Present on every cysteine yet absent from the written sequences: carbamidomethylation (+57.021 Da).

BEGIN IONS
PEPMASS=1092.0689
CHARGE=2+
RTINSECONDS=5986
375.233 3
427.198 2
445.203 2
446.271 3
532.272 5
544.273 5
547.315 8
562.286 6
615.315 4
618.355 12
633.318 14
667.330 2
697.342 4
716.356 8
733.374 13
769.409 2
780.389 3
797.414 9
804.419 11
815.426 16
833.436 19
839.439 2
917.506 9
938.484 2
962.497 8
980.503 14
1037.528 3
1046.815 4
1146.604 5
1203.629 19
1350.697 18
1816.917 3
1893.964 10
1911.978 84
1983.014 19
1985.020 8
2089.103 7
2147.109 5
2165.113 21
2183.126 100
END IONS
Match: SLAPYTTVFGTQLADATATVR, 0.99
Chemical formula: C97H155N25O32 | Monoisotopic mass: 2182.1270 Da | Error: -1.7 ppm | Matched intensity: 84% | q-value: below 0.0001 | Neutral mass: 2182.123 Da
Ion assignments: 375.233 (y_3), 446.271 (y_4), 547.315 (y_5), 618.355 (y_6), 733.374 (y_7), 804.419 (y_8), 917.506 (y_9), 1146.604 (y_11), 1203.629 (y_12), 1350.697 (y_13), 1911.978 (y_18), 1983.014 (y_19), 532.272 (b_5), 633.318 (b_6), 833.436 (b_8), 980.503 (b_9), 1037.528 (b_10), 667.330 (y_13-NH3(2+)), 1893.964 (y_18-H2O), 615.315 (b_6-H2O), 716.356 (b_7-H2O), 815.426 (b_8-H2O), 962.497 (b_9-H2O), 2183.126 (prec), 562.286 (internal-PYTTV)

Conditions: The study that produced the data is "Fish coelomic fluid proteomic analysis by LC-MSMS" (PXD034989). The sample was digested using trypsin. Instrument | timsTOF Pro.